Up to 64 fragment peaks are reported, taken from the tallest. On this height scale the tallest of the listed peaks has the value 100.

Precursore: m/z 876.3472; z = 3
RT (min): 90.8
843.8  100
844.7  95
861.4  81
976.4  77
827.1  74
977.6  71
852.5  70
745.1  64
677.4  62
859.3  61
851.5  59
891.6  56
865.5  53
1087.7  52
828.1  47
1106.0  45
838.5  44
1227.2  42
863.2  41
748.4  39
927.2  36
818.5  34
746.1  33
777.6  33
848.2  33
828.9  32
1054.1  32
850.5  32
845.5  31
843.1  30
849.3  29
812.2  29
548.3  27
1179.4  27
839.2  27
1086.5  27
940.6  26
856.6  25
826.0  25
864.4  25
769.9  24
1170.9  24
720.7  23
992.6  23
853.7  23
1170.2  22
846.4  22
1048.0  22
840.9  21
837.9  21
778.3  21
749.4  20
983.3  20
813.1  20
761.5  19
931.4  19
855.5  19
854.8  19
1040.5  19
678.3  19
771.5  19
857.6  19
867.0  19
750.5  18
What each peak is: {"y4+": 548.3, "y5+": 677.4, "y5+ 13C": 678.3, "b12-H3PO4++": 720.7, "y6+": 748.4, "y6+ 13C": 749.4, "b12++": 769.9, "b6-H2O+": 778.3, "y14++": 826.0, "p-H3PO4+++": 843.8, "y7+": 861.4, "b15-H3PO4++": 891.6, "b15-H2O++": 931.4, "b15++": 940.6, "y8+": 976.4, "b17++": 1040.5, "y18-H3PO4++": 1086.5, "b18++": 1106.0, "b19++": 1170.9, "b20++": 1227.2}
Interpretation: EDIS[Phospho]RDT[Phospho]EGMDEIDLAEMELR
Match confidence: very high, 99%
Competing matches: -
PTMs: phosphorylation on S4 and phosphorylation on T7
Formula: C99H165N27O48P2S2
Matched intensity: 33%
Bond coverage: 10 of 20
Source protein: Plasma membrane calcium-transporting ATPase 4 (Atp2b4, Q6Q477)
Location: 1068-1088
Order taken from the database: E1-T7, E8-E12

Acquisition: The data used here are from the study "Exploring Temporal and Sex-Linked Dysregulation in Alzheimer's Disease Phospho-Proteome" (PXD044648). The sample analysed here came from Mus musculus. Experimental condition: material: hippocampus; time: 9 months of age; extract: TiO2-enriched phosphopeptides. Digested with trypsin. Measured on LTQ Orbitrap Elite (CID). The fragment scans are low resolution (about ±0.5 m/z).